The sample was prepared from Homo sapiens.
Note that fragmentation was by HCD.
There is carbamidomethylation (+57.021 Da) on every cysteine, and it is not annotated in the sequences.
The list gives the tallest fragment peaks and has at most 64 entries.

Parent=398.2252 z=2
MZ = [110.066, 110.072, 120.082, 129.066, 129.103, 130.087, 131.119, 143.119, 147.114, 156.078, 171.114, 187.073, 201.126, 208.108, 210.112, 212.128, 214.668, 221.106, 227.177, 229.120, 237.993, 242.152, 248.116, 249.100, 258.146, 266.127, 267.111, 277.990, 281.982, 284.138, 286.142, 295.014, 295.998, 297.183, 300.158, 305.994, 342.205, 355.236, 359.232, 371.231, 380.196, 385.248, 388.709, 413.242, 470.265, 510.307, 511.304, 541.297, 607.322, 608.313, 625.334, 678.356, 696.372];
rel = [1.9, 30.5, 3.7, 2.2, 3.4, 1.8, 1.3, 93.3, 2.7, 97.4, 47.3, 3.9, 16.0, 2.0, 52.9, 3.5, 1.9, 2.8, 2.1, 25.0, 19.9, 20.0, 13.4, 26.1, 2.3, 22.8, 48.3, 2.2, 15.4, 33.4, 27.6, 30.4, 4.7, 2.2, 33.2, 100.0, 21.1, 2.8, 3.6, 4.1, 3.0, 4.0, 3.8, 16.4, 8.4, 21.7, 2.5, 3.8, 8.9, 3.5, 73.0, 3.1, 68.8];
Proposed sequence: VADLLQH (prob. 98%)
PTMs: none
Elemental formula: C35H58N10O11
Precursor error: +9.0 ppm
Intensity explained: 70%
Labelled peaks:
156.078  y1
284.138  y2
510.307  y4
625.334  y5
696.372  y6
171.114  b2
286.142  b3
266.127  y2-H2O
267.111  y2-NH3
380.196  y3-NH3
607.322  y5-H2O
608.313  y5-NH3
678.356  y6-H2O
143.119  a2
258.146  a3
187.073  internal AD
201.126  internal DL-CO
227.177  internal LL
229.120  internal DL
242.152  internal LQ
300.158  internal ADL
342.205  internal DLL
355.236  internal LLQ
413.242  internal ADLL
470.265  internal DLLQ
110.072  imm. H